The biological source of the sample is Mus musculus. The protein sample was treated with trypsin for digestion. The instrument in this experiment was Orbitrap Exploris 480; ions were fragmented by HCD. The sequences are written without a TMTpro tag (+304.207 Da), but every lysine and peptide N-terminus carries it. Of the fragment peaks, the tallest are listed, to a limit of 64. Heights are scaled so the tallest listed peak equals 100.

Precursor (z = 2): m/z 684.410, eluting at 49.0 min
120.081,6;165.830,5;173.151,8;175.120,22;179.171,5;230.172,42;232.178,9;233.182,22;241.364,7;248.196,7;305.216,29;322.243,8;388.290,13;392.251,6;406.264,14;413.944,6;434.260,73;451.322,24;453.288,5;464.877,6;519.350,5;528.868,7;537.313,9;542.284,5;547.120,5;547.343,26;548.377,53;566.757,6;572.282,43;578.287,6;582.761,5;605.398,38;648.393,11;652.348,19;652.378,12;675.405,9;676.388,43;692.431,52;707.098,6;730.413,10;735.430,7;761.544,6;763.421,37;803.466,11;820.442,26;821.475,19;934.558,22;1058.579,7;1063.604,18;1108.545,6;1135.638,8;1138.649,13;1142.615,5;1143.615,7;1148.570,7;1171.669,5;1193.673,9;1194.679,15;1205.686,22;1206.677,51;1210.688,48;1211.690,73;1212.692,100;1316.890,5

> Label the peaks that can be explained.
[(451.32, "y1+ +K"), (548.38, "y2+ +P"), (605.40, "y3+ +G"), (692.43, "y4+ +S"), (821.48, "y5+ +E"), (934.56, "y6+ +L"), (434.26, "b1+ +E"), (547.34, "b2+ +L"), (676.39, "b3+ +E"), (763.42, "b4+ +S"), (820.44, "b5+ +G"), (803.47, "y5-H2O+"), (406.26, "a1+"), (519.35, "a2+"), (648.39, "a3+"), (735.43, "a4+"), (675.41, "precursor-H2O++"), (305.22, "tag ion")]

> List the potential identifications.
ELESGPK
Posterior probability: 99%
Runners-up: none found

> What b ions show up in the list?
b1, b2, b3, b4 and b5.

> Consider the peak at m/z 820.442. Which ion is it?
m/z 820.442 is due to b5+, that is, the first 5 residues (ELESG), charge 1+.

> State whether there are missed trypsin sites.
None present.